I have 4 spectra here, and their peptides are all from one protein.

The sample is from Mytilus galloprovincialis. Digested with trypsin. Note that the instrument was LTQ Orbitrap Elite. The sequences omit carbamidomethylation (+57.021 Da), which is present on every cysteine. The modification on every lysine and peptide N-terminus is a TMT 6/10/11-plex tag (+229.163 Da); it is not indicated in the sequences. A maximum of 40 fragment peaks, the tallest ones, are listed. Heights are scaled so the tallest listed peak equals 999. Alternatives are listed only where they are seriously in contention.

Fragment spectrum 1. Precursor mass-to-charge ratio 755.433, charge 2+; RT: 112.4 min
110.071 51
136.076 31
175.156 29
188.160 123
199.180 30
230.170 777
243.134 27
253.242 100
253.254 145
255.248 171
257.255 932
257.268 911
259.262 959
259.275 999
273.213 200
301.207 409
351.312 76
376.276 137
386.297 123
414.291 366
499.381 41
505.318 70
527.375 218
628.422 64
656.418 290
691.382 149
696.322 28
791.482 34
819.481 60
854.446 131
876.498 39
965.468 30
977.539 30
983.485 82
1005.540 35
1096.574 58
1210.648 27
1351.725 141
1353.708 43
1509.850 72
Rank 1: ALLEYGEEK
Probability: 0.99
Peak assignments: y1 at 376.276 | y2 at 505.318 | y4 at 691.382 | y5 at 854.446 | y6 at 983.485 | y7 at 1096.574 | b1 at 301.207 | b2 at 414.291 | b3 at 527.375 | b4 at 656.418 | b5 at 819.481 | b6 at 876.498 | b7 at 1005.540 | y6-H2O at 965.468 | a1 at 273.213 | a2 at 386.297 | a3 at 499.381 | a4 at 628.422 | a5 at 791.482 | p at 1509.850 | imm. Y at 136.076 | whole tag at 230.170

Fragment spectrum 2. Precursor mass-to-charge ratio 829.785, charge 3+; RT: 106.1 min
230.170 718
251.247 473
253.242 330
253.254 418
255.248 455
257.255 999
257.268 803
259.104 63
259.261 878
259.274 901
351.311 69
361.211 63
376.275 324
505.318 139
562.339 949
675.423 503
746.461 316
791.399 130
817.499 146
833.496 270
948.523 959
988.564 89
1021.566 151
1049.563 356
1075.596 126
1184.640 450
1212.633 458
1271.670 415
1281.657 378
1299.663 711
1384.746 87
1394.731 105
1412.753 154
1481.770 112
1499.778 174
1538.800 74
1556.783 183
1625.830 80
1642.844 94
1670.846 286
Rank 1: MKDDTYSLSGNAAIGEK
Probability: 0.99
Peak assignments: y1 at 376.275 | y2 at 505.318 | y3 at 562.339 | y4 at 675.423 | y5 at 746.461 | y6 at 817.499 | y8 at 988.564 | y9 at 1075.596 | b1 at 361.211 | b3 at 833.496 | b4 at 948.523 | b5 at 1049.563 | b6 at 1212.633 | b7 at 1299.663 | b8 at 1412.753 | b9 at 1499.778 | b11 at 1670.846 | b7-H2O at 1281.657 | b8-H2O at 1394.731 | b9-H2O at 1481.770 | b10-H2O at 1538.800 | a6 at 1184.640 | a7 at 1271.670 | a8 at 1384.746 | a11 at 1642.844 | internal SGN at 259.104 | whole tag at 230.170

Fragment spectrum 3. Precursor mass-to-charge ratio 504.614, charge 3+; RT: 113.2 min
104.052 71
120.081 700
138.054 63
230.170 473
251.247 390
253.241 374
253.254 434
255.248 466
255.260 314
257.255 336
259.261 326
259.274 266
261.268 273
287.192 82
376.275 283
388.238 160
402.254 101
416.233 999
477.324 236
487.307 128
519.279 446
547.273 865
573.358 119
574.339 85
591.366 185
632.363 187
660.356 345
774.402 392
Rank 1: GEMLNFNTK
Probability: 0.99
Peak assignments: y1 at 376.275 | y2 at 477.324 | y3 at 591.366 | b1 at 287.192 | b2 at 416.233 | b3 at 547.273 | b4 at 660.356 | b5 at 774.402 | y3-H2O at 573.358 | y3-NH3 at 574.339 | a2 at 388.238 | a3 at 519.279 | a4 at 632.363 | imm. M at 104.052 | imm. F at 120.081 | whole tag at 230.170

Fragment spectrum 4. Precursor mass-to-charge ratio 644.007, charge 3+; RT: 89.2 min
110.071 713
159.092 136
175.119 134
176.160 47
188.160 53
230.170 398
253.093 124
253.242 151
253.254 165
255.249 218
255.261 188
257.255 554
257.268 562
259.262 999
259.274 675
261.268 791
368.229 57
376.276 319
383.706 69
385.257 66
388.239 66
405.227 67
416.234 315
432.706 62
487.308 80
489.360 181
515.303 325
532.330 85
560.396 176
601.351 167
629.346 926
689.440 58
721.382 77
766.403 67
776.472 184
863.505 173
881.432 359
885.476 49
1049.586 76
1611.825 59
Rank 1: GEVNHDWSSEAIK
Probability: 0.99
Peak assignments: y1 at 376.276 | y2 at 489.360 | y3 at 560.396 | y4 at 689.440 | y5 at 776.472 | y6 at 863.505 | y7 at 1049.586 | b2 at 416.234 | b3 at 515.303 | b4 at 629.346 | b5 at 766.403 | b5(2+) at 383.706 | b6 at 881.432 | b6-NH3(2+) at 432.706 | a2 at 388.239 | a3 at 487.308 | a4 at 601.351 | internal HD at 253.093 | imm. H at 110.071 | imm. W at 159.092 | whole tag at 230.170

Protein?
Uncharacterized protein (MGAL_10B092382B, A0A8B6HP92).

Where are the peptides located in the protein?
GEMLNFNTK (477-485), ALLEYGEEK (729-737), GEVNHDWSSEAIK (837-849), MKDDTYSLSGNAAIGEK (1088-1104).

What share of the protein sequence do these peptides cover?
Sequence coverage is 4% (48 of 1118 residues).